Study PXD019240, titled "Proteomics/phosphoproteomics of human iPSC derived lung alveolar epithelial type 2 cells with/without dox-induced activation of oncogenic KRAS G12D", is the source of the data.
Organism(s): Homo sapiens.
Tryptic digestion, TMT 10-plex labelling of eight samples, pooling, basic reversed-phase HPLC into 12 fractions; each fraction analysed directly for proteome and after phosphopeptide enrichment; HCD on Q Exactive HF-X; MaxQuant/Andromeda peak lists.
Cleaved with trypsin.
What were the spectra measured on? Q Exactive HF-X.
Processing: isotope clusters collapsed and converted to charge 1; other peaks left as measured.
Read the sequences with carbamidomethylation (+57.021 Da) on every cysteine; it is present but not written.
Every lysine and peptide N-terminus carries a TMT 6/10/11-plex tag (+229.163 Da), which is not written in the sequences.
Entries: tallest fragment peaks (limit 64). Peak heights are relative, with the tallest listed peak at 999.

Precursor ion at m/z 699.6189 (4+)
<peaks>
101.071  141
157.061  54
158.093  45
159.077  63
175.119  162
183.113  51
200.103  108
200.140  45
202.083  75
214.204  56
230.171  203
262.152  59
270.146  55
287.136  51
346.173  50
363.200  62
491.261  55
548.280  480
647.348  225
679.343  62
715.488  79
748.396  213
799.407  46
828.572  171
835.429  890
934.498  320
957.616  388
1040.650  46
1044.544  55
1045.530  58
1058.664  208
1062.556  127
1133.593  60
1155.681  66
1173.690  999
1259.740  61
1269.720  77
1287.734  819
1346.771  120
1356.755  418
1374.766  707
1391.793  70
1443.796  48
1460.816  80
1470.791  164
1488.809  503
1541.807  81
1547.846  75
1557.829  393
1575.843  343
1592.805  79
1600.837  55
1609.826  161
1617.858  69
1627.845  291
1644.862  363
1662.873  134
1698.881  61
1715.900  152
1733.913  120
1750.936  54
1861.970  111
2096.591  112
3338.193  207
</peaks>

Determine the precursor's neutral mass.
2794.446 Da [(m/z − 1.00728) × 4].

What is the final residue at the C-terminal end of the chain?
Arginine (R).

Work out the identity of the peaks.
Q immonium = 101.071 | y1-17 = 158.093 | internal SA = 159.077 | y1 = 175.119 | internal AQ = 200.103 | internal NS = 202.083 | whole tag = 230.171 | y2 = 262.152 | internal SAQ = 287.136 | y3-17 = 346.173 | y3 = 363.200 | y4 = 491.261 | y5 = 548.280 | y6 = 647.348 | b3 = 715.488 | y7 = 748.396 | b4 = 828.572 | y8 = 835.429 | y9 = 934.498 | b5 = 957.616 | b6-18 = 1040.650 | y10-18 = 1044.544 | y10-17 = 1045.530 | b6 = 1058.664 | y10 = 1062.556 | y11 = 1133.593 | b7-18 = 1155.681 | b7 = 1173.690 | a8 = 1259.740 | b8-18 = 1269.720 | b8 = 1287.734 | a9 = 1346.771 | b9-18 = 1356.755 | b9 = 1374.766 | a10 = 1460.816 | b10-18 = 1470.791 | b10 = 1488.809 | a11 = 1547.846 | b11-18 = 1557.829 | b11 = 1575.843 | b12-18 = 1644.862 | b12 = 1662.873 | b13-18 = 1715.900 | b13 = 1733.913 | b14 = 1861.970

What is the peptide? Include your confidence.
1) KGALETDNSNSSAQVSTVGQTSR (prob. 99%)

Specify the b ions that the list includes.
b3, b4, b5, b6, b7, b8, b9, b10, b11, b12, b13 and b14.

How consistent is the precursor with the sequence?
With a calculated m/z of 699.6188, the error comes to +0.1 ppm.

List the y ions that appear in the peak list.
y1, y2, y3, y4, y5, y6, y7, y8, y9, y10 and y11.